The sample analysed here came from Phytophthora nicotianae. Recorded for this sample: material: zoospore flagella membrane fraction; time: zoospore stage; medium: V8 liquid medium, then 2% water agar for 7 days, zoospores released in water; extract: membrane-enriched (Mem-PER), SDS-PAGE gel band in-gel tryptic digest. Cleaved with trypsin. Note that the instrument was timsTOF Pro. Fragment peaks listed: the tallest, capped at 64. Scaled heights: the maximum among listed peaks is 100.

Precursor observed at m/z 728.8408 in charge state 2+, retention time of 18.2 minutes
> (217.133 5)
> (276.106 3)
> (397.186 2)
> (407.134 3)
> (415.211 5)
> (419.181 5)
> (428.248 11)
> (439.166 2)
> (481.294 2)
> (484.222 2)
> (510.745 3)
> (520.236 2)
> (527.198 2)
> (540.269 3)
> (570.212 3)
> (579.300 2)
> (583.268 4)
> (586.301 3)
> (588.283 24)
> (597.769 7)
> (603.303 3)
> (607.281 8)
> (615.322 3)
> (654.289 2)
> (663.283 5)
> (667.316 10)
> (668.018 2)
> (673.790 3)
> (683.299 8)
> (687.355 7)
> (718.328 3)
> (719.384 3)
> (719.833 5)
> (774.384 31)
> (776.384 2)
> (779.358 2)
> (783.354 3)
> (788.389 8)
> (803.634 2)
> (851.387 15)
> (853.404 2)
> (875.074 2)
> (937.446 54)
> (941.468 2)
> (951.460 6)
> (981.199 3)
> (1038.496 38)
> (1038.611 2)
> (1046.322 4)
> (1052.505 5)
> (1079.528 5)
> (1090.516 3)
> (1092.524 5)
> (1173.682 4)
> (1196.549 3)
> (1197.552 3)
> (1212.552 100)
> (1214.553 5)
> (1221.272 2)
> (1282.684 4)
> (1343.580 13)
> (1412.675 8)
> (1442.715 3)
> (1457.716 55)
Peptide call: IMC[+71.0371]TYSVC[+57.0215]PSPK (prob. 0.90)
Monoisotopic mass: 1455.6560 Da
Precursor error: +7.6 ppm
Bonds covered: 8 of 11
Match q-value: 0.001
Measured neutral mass: 1455.667 Da
Order taken from the database: P9-K12
Assignments: 428.248: y4+, 588.283: y5+ +C[+57.0215], 687.355: y6+ +V, 774.384: y7+ +S, 937.446: y8+ +Y, 1038.496: y9+ +T, 1212.552: y10+ +C[+71.0371], 1343.580: y11+ +M, 419.181: b3+ +IMC[+71.0371], 520.236: b4+ +T, 683.299: b5+ +Y, 510.745: y9-H2O++, 597.769: y10-H2O++, 663.283: y11-H2O++, 851.387: b7-H2O+, 217.133: a2+, 719.833: precursor-H2O++, 439.166: internal-C[+71.0371]TY